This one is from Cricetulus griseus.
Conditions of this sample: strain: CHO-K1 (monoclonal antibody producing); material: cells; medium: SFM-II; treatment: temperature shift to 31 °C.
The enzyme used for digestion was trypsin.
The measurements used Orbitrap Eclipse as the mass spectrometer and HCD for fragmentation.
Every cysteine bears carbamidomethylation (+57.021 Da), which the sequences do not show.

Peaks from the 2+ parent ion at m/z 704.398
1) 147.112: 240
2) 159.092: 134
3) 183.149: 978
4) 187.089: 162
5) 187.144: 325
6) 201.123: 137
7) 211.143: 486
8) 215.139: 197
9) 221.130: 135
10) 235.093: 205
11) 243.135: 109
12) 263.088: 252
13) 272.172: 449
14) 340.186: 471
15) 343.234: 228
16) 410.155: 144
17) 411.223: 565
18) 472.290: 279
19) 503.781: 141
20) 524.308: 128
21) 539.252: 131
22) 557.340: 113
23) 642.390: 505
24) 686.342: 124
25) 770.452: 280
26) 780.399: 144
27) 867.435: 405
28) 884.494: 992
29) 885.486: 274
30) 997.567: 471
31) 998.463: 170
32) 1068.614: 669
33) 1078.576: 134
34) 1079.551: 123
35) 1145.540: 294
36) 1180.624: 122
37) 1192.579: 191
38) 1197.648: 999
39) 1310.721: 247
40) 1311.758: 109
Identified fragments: 272.172 [y2], 472.290 [y4], 642.390 [y6], 770.452 [y7], 884.494 [y8], 997.567 [y9], 1068.614 [y10], 1197.648 [y11], 1310.721 [y12], 211.143 [b2], 340.186 [b3], 411.223 [b4], 524.308 [b5], 1180.624 [y11-NH3], 183.149 [a2], 201.123 [internal LS], 215.139 [internal LE-CO], 243.135 [internal LE]
Candidates, best first:
1. PLEALNQGLSLPR - confident
Modified residues: none
Cleavages seen: 9 of 12